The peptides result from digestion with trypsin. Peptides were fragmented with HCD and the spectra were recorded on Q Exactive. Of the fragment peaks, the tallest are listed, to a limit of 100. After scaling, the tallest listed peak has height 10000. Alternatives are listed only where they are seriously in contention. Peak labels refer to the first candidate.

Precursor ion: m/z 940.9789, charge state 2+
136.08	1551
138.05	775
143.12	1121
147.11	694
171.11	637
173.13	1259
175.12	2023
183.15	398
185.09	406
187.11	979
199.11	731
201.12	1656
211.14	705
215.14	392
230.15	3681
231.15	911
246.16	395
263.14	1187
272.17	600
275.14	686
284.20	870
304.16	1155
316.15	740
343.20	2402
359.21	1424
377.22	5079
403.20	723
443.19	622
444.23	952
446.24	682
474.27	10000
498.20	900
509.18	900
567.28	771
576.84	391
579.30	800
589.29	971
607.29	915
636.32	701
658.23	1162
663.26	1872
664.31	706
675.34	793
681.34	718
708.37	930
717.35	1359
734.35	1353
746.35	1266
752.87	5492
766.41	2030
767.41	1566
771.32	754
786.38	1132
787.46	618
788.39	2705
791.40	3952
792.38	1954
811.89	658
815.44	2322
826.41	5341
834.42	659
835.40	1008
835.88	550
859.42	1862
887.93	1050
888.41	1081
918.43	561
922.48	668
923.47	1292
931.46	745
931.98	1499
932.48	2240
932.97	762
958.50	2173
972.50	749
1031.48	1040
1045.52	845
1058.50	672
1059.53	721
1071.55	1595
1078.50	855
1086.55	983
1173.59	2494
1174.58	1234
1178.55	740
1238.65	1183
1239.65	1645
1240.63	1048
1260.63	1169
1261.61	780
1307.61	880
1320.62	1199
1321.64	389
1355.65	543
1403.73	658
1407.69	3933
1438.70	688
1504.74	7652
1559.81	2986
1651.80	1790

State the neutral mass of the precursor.
The m/z less the proton mass (1.00728), all multiplied by 2, is 1879.943 Da.

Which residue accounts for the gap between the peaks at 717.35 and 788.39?
A gap of 71.04 fits alanine (A), residue mass 71.04.

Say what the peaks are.
143.12 internal GL-CO; 171.11 internal GL; 175.12 y(1); 185.09 internal PS; 199.11 internal PT; 230.15 b(2); 359.21 b(3)-H2O; 377.22 b(3); 474.27 b(4); 589.29 y(5); 708.37 b(6); 717.35 y(6); 752.87 b(14)^2+; 788.39 y(7); 826.41 y(15)^2+; 931.98 precursor-H2O^2+; 932.48 precursor-H2O^2+ iso1; 958.50 y(9); 1086.55 y(10); 1173.59 y(11); 1407.69 b(13); 1504.74 b(14); 1651.80 y(15)

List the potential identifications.
TKFPSFSQGLAQDPTTR (very high)

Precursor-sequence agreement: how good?
With a calculated m/z of 940.9787, the error comes to +0.2 ppm.

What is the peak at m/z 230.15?
m/z 230.15: b(2), the first 2 residues (TK), charge 1+.